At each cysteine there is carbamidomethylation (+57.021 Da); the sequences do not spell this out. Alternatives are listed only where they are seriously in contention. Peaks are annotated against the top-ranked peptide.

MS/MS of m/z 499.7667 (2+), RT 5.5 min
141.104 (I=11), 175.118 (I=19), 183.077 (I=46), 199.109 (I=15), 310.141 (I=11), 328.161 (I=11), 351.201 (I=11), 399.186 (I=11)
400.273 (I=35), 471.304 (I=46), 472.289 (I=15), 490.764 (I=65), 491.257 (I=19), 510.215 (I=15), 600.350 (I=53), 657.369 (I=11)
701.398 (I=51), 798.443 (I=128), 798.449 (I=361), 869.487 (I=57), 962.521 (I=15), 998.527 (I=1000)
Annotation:
y1+: 175.118
y3+: 400.273
y4+: 471.304
y5+: 600.350
y6+: 701.398
y6++: 351.201
y7+: 798.449
y8+: 869.487
b4+: 399.186
b2-H2O+: 183.077
b5-H2O+: 510.215
parent-H2O++: 490.764
parent-NH3++: 491.257
parent+: 998.527
Best hit: [Acetyl]-SAPTEAPKR 99%
Mods: acetylation on the N-terminus; Molecular formula: C42H71N13O15; Error: -0.4 ppm; Backbone bonds with an ion: 7 of 8; Precursor neutral mass: 997.519 Da; Residues whose order the peaks leave open: P7-K8

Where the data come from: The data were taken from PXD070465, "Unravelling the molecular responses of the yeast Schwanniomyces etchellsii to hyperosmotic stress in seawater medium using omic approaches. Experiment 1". Experimental condition: organism: Schwanniomyces etchellsii; strain: CECT 11406; material: yeast cells. Digested with trypsin. Instrument = TripleTOF 6600+.